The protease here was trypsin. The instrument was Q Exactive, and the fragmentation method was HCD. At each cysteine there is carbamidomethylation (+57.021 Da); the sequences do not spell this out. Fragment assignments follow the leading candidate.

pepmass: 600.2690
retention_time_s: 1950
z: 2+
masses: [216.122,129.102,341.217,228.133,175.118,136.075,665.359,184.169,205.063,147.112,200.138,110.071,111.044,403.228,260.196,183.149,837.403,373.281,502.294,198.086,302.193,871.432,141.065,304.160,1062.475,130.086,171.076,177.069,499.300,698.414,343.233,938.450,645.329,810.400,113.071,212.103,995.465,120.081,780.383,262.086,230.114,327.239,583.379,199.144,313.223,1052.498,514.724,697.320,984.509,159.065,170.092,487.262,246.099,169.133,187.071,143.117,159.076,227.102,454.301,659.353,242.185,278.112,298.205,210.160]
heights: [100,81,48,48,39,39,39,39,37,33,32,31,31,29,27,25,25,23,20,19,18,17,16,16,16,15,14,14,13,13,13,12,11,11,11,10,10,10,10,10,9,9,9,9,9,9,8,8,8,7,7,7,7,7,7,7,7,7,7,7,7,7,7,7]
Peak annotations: 175.118 is y1 +R, 304.160 is y2 +E, 403.228 is y3 +V, 502.294 is y4 +V, 665.359 is y5 +Y, 780.383 is y6 +D, 837.403 is y7 +G, 938.450 is y8 +T, 995.465 is y9 +G, 1052.498 is y10 +G, 205.063 is b2 +M[+15.9949]G, 262.086 is b3 +G, 141.065 is b2-64, 198.086 is b3-64, 177.069 is a2, 136.075 is imm(Y)
Putative peptide: M[+15.9949]GGTGDYVVER (almost certain)
Mods: oxidation on M1
Molecular formula: C49H78N14O19S
Intensity explained: 28%
Cleavages seen: 10 of 10
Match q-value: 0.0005
Observed mass: 1198.523 Da
Stretches of unproven order: none